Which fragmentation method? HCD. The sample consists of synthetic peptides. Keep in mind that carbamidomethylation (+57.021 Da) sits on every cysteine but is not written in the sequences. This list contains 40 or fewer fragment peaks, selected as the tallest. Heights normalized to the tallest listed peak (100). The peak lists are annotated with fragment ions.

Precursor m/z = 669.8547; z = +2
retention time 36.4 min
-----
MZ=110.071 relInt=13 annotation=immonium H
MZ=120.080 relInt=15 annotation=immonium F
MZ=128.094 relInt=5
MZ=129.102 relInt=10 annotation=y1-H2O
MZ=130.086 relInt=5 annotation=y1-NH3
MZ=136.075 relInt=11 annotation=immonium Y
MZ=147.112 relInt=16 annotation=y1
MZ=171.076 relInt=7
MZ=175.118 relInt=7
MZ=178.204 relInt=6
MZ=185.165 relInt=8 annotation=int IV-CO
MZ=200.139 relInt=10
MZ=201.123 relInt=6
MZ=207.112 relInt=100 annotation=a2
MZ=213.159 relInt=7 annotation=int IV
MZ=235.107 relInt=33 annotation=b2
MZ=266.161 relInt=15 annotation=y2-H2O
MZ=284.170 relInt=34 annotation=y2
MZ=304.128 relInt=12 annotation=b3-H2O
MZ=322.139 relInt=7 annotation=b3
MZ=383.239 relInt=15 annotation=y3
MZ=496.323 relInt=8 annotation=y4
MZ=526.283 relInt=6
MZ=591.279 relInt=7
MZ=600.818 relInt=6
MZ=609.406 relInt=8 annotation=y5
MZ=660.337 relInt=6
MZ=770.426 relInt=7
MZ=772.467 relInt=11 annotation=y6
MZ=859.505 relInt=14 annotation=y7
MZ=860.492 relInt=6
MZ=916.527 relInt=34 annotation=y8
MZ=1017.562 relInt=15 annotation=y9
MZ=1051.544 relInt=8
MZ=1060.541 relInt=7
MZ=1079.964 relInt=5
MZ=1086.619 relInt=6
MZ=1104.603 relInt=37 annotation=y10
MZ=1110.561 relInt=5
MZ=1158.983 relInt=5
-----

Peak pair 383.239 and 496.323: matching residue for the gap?
The gap amounts to 113.084; the matching residue is leucine or isoleucine (L/I) at residue mass 113.084.

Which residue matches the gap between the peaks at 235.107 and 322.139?
The observed gap, 87.032, agrees with the residue mass of serine (S), 87.032.

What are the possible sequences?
{"SFSTGSYLIVHK": "99%"}

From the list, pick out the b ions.
b2 and b3.

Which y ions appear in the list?
y1, y2, y3, y4, y5, y6, y7, y8, y9 and y10.